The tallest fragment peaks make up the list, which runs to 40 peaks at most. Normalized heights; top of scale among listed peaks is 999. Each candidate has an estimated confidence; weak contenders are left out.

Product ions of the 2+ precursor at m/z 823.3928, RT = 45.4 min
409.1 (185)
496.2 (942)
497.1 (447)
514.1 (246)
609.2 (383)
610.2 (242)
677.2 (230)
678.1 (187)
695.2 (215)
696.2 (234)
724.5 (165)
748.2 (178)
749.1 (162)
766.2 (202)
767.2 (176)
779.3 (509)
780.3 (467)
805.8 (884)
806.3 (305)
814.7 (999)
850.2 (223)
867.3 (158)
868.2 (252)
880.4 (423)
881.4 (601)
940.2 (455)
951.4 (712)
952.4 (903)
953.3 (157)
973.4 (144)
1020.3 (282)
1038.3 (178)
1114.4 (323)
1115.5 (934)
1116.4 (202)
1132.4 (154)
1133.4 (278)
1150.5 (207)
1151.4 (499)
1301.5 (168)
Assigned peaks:
| m/z | ion |
|---|---|
| 409.1 | y3 |
| 496.2 | y4 |
| 609.2 | y5 |
| 779.3 | y7 |
| 880.4 | y8 |
| 951.4 | y9 |
| 1114.4 | y10 |
| 695.2 | b5 |
| 766.2 | b6 |
| 867.3 | b7 |
| 1150.5 | b10 |
| 514.1 | b4-H2O |
| 677.2 | b5-H2O |
| 748.2 | b6-H2O |
| 1132.4 | b10-H2O |
| 814.7 | parent-H2O++ |
Putative peptide: EDTWYATGILSFDK [99%]
Elemental formula: C76H108N16O25; Precursor mass error: +2.4 ppm; Matched intensity: 42%; From protein: Haptoglobin (HP, P00738); Location: 366-379; Protein's organism: Homo sapiens; Measured neutral mass: 1644.771 Da; Cleavage: one end was not made by the enzyme; Residues whose order the peaks leave open: E1-W4, G8-I9, F12-K14

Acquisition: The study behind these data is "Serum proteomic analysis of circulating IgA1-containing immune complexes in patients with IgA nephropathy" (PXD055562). Species of origin: Homo sapiens. Digestion enzyme: trypsin. The instrument used was LTQ Orbitrap Velos. Fragments were measured at unit resolution, so match them within 0.5 m/z.